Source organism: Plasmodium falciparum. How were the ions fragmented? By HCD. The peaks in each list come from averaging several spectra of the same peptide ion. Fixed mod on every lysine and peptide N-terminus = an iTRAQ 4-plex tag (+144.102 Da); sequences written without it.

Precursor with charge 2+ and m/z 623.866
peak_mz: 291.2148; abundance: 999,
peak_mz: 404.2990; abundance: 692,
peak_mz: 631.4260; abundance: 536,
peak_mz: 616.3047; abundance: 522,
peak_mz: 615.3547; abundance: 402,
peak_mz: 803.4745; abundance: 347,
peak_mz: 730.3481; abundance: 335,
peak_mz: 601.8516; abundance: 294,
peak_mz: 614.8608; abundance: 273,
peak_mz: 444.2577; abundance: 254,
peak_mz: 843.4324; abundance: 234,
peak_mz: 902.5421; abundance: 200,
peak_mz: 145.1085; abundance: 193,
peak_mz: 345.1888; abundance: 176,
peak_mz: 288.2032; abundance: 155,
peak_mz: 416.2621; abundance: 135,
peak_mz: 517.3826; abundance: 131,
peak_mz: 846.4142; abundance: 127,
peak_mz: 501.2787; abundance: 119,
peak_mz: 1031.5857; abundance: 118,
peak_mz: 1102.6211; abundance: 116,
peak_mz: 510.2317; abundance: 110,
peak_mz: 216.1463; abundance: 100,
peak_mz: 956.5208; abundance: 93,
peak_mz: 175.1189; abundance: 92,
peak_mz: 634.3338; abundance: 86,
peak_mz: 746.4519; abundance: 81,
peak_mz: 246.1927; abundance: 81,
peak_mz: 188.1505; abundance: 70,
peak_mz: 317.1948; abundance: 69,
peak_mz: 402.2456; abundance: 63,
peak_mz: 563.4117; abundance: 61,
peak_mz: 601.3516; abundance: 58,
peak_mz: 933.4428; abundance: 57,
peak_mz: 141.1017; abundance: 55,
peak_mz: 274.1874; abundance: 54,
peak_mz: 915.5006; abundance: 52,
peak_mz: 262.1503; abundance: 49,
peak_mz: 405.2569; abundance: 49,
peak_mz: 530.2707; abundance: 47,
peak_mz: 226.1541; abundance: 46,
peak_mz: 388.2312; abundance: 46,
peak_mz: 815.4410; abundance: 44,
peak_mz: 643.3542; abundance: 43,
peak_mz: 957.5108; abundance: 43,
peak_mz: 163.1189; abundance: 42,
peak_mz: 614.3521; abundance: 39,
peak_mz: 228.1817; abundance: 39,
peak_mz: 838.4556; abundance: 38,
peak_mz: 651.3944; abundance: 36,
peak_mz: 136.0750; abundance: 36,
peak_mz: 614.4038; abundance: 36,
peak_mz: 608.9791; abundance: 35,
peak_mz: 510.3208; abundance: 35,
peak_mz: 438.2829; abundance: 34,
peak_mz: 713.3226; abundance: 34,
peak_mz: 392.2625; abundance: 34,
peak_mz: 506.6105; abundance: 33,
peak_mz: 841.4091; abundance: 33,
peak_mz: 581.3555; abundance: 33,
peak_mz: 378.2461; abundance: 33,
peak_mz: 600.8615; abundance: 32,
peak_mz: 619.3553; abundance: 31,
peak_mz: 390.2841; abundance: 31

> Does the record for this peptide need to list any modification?
No, nothing to report.

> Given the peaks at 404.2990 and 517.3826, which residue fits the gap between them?
The gap comes to 113.0836. The residue that fits is leucine or isoleucine (L/I), residue mass 113.0841.

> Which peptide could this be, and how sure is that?
AEVGDNIIK 0.99

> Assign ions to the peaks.
y1 291.2148
y2 404.2990
y4 631.4260
b5 616.3047
precursor-NH3 2+ 615.3547
y6 803.4745
b6 730.3481
precursor-H2O 2+ 614.8608
b3 444.2577
b7 843.4324
y7 902.5421
cleaved tag 145.1085
b2 345.1888
a3 416.2621
y3 517.3826
b4 501.2787
y8 1031.5857
b1 216.1463
b8 956.5208
y5 746.4519
a1 188.1505
a2 317.1948
y1-NH3 274.1874
a7 815.4410
b8 isotope 957.5108
y4-NH3 614.4038
b6-NH3 713.3226

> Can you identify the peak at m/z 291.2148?
It is y1 at m/z 291.2148: the last residue (K), charge 1+.

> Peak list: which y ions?
y1, y2, y3, y4, y5, y6, y7 and y8.

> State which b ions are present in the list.
b1, b2, b3, b4, b5, b6, b7 and b8.